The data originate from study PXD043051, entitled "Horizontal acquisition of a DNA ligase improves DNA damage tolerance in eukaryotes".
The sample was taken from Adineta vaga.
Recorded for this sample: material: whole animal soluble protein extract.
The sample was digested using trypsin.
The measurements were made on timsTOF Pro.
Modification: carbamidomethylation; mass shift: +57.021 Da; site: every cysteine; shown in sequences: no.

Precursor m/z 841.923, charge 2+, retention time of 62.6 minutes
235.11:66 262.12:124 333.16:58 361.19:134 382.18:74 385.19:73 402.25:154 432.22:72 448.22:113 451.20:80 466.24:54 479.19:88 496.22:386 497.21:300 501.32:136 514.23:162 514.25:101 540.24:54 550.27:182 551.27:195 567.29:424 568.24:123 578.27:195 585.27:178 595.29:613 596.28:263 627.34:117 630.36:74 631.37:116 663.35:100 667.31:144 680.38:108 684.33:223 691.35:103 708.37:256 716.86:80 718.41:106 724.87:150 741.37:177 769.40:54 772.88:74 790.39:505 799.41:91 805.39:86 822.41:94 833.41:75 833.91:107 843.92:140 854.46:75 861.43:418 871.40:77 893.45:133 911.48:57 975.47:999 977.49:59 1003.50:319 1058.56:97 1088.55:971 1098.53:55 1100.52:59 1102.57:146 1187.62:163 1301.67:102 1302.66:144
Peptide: YAFNVINACEVQVR
Assignment confidence: 0.99
Not ruled out: none
PTMs: only the fixed ones; Explained intensity: 59%; Backbone bonds with an ion: 10 of 13; Precursor neutral mass: 1681.831 Da; Order not fixed by the main ion series: Y1-A2, Q12-R14
Marked peaks: [(235.11, "b2"), (262.12, "internal FN"), (333.16, "internal AFN"), (361.19, "internal FNV"), (382.18, "b3"), (402.25, "y3"), (432.22, "internal AFNV"), (479.19, "b4-NH3"), (496.22, "b4"), (501.32, "y4"), (578.27, "b5-NH3"), (595.29, "b5"), (630.36, "y5"), (680.38, "a6"), (691.35, "b6-NH3"), (708.37, "b6"), (724.87, "y12 2+"), (790.39, "y6"), (805.39, "b7-NH3"), (822.41, "b7"), (833.41, "prec-NH3 2+"), (833.91, "prec-NH3 2+ M+1"), (861.43, "y7"), (893.45, "b8"), (975.47, "y8"), (1088.55, "y9"), (1187.62, "y10"), (1301.67, "y11"), (1302.66, "y11 M+1")]